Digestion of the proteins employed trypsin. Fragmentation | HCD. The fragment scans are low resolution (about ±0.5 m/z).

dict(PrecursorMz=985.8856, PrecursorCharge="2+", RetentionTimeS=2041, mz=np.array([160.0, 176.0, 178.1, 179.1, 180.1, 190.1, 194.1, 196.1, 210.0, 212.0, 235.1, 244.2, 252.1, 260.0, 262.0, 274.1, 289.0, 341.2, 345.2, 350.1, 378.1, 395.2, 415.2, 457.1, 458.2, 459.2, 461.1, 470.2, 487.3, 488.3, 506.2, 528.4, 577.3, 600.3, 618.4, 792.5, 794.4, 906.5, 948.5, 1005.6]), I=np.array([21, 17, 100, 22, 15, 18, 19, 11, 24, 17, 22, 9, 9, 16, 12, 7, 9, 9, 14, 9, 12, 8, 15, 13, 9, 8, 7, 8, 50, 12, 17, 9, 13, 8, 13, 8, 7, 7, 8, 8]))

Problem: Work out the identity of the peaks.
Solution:
| m/z | ion |
|---|---|
| 487.3 | y4 |
| 618.4 | y5 +M |
| 906.5 | y7 +C[+57.0215]Q |
| 1005.6 | y8 +V |
| 378.1 | b2 +[+57.0215]-C[+57.0215]C[+57.0215] |
| 506.2 | b3 +Q |
| 577.3 | b4 +A |
| 794.4 | b6 +GC[+57.0215] |
| 470.2 | y4-NH3 |
| 600.3 | y5-H2O |
| 948.5 | b8-H2O |
| 190.1 | a1 |
| 350.1 | a2 |
| 488.3 | y4 13C |

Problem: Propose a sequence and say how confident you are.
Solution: [+57.0215]-C[+57.0215]C[+57.0215]QAGC[+57.0215]ATVC[+57.0215]QMPNEK
Assignment confidence: 0.90

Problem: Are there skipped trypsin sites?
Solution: None were missed.

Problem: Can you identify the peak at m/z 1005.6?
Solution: Ion y8 is the peak at m/z 1005.6: the last 8 residues (VCQMPNEK), charge 1+.

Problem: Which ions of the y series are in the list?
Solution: y4, y5, y7 and y8.

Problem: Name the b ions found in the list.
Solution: b2, b3, b4 and b6.